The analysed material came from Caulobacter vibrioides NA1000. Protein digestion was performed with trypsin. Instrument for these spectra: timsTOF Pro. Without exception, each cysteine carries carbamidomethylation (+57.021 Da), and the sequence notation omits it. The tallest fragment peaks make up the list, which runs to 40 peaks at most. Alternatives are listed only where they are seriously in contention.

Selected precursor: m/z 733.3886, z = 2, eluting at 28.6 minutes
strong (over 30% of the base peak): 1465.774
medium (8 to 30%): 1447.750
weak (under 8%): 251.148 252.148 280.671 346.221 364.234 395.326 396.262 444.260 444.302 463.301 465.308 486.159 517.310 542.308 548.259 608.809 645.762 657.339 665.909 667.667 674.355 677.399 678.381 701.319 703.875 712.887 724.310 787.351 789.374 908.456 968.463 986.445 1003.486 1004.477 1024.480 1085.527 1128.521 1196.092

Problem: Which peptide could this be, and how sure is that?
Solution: HLLVVDDDDRLR (confidence 0.99)

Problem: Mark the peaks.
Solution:
  251.15 b2
  346.22 b3-H2O
  364.23 b3
  444.30 y3
  463.30 b4
  542.31 y4-NH3
  657.34 y5-NH3
  674.36 y5
  677.40 b6
  789.37 y6
  986.45 y8-NH3
  1003.49 y8
  1004.48 b9-H2O
  1085.53 y9-NH3
  1465.77 precursor

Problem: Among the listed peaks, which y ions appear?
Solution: y3, y5, y6 and y8.

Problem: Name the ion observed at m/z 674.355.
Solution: m/z 674.355 = y5; the last 5 residues (DDRLR), charge 1+.

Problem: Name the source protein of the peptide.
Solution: Two-component response regulator petR (CCNA_03026, A0A0H3CC56), residues 10 to 21.

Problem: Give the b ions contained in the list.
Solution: b2, b3, b4 and b6.